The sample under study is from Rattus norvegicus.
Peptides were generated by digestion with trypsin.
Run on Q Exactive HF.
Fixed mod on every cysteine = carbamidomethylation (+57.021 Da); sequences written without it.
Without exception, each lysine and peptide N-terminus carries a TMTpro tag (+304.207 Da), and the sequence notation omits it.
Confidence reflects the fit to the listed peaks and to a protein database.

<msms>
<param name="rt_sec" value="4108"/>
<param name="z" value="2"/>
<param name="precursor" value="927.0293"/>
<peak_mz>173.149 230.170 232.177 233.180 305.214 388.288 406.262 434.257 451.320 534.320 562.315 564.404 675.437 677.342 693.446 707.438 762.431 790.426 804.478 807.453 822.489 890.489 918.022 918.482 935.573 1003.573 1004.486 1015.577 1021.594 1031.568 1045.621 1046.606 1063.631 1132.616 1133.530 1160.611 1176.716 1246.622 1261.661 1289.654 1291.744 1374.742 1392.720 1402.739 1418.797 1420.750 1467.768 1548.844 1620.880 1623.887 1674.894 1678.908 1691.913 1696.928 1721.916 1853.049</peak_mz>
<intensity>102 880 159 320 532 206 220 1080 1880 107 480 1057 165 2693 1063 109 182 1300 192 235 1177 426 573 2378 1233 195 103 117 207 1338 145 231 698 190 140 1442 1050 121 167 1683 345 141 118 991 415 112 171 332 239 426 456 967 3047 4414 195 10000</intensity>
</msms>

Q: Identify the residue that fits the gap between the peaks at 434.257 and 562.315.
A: The spacing comes out at 128.058. That corresponds to glutamine (Q), residue mass 128.059.

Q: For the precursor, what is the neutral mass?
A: Result 1852.044 Da; calc: (m/z − 1.00728) × 2.

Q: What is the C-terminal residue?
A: K (lysine).

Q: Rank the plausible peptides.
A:
- EQDLQLEELK [0.99]

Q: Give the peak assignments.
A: 451.32 = y1, 564.40 = y2, 693.45 = y3, 822.49 = y4, 935.57 = y5, 1063.63 = y6, 1176.72 = y7, 1291.74 = y8, 434.26 = b1, 562.32 = b2, 677.34 = b3, 790.43 = b4, 918.48 = b5, 1031.57 = b6, 1160.61 = b7, 1289.65 = b8, 1402.74 = b9, 675.44 = y3-18, 804.48 = y4-18, 1045.62 = y6-18, 1046.61 = y6-17, 406.26 = a1, 534.32 = a2, 762.43 = a4, 890.49 = a5, 1003.57 = a6, 1132.62 = a7, 1261.66 = a8, 1374.74 = a9, 918.02 = p-18(2+), 1853.05 = p, 305.21 = tag ion

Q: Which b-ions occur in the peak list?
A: b1, b2, b3, b4, b5, b6, b7, b8 and b9.

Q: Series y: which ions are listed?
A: y1, y2, y3, y4, y5, y6, y7 and y8.

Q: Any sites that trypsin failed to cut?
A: None.

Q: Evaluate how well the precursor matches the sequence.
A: Against the calculated m/z of 927.0292, the error is +0.1 ppm.